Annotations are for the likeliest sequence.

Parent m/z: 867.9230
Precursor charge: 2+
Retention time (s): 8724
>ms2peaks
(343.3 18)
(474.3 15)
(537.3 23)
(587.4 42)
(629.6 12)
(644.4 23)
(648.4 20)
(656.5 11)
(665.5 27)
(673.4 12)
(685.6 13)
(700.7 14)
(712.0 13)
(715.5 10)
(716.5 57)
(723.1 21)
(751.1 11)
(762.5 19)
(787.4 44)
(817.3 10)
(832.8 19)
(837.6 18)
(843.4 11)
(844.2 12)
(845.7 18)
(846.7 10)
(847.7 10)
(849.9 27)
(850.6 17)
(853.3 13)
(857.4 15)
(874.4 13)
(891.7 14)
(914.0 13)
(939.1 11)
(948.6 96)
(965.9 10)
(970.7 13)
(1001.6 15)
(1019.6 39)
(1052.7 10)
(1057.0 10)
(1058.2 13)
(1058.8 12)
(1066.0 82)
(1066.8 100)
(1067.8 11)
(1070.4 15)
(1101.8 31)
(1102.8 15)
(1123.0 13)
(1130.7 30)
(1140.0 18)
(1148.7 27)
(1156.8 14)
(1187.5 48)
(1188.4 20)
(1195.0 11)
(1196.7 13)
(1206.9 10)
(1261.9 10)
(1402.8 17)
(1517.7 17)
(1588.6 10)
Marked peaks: 343.3 -> b3, 474.3 -> b4, 537.3 -> y5, 587.4 -> b5, 648.4 -> y6-NH3, 665.5 -> y6, 716.5 -> b6, 787.4 -> b7, 874.4 -> b8, 948.6 -> y9, 1001.6 -> y10-H2O, 1019.6 -> y10, 1052.7 -> b10-H2O, 1148.7 -> y11, 1402.8 -> b13, 1517.7 -> b14
Proposed peptides:
1. (carb)-ALDMLEASPVQGFDAK (0.90)
Modified residues: carbamylation on the N-terminus
Elemental formula: C75H119N19O26S
Calculated monoisotopic mass: 1733.8294 Da
Precursor mass error: +1.2 ppm
Share of listed intensity explained: 35%
Bond coverage: 10 of 15
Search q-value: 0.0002
Protein match: Malate dehydrogenase (mdh, P49814)
Location: 48-63
Organism: Bacillus subtilis

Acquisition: The sample was prepared from Bacillus subtilis subsp. subtilis str. 168. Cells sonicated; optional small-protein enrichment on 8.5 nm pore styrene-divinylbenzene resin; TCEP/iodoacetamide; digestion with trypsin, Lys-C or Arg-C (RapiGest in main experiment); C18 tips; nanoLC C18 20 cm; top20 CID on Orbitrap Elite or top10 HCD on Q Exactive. The sample was digested using trypsin. Ion dissociation was performed by CID. The fragment scans are low resolution (about ±0.5 m/z).